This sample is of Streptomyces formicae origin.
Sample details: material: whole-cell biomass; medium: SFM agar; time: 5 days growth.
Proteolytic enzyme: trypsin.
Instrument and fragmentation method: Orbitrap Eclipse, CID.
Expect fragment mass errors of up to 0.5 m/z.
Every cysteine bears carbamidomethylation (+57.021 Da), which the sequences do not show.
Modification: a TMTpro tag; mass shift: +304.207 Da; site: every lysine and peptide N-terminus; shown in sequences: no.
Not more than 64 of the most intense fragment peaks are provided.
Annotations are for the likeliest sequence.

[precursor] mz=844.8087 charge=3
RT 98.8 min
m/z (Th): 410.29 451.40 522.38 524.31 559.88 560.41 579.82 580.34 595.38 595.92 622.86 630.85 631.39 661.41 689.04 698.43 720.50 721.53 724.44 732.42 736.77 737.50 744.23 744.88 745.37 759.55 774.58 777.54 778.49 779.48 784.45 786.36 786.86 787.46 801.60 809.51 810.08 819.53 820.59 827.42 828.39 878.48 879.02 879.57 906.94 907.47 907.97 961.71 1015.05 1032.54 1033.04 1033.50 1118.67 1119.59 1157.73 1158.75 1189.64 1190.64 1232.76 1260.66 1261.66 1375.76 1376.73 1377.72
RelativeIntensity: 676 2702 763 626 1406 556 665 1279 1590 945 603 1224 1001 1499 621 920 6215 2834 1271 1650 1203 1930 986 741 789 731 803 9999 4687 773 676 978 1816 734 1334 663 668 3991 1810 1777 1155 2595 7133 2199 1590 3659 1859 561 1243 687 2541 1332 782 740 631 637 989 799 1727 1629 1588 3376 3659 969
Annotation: 451.40 [y1 +K] | 522.38 [y2 +A] | 720.50 [y4 +PT] | 777.54 [y5 +G] | 961.71 [y7 +LA] | 1157.73 [y9 +PV] | 524.31 [b5++] | 1118.67 [b6 +A] | 559.88 [b6++] | 1189.64 [b7 +A] | 595.38 [b7++] | 1260.66 [b8 +A] | 630.85 [b8++] | 1375.76 [b9 +D] | 786.86 [b11++ +PV] | 878.48 [b13++ +LA] | 907.47 [b14++ +G] | 759.55 [y5-H2O] | 1032.54 [b17-H2O++] | 1232.76 [a8] | 721.53 [y4 isotope] | 1190.64 [b7 isotope] | 1261.66 [b8 isotope]
Candidate: EWWQLAAADPVLAGPTAK
How sure: 99%
Could also be: none in contention
Molecular formula: C106[13C]14H184N24[15N]4O31
Precursor error: +0.4 ppm
Intensity explained: 44%
Cleavages seen: 10 of 17
Source protein: Putative methyltransferase (KY5_5399, A0A291QFW8)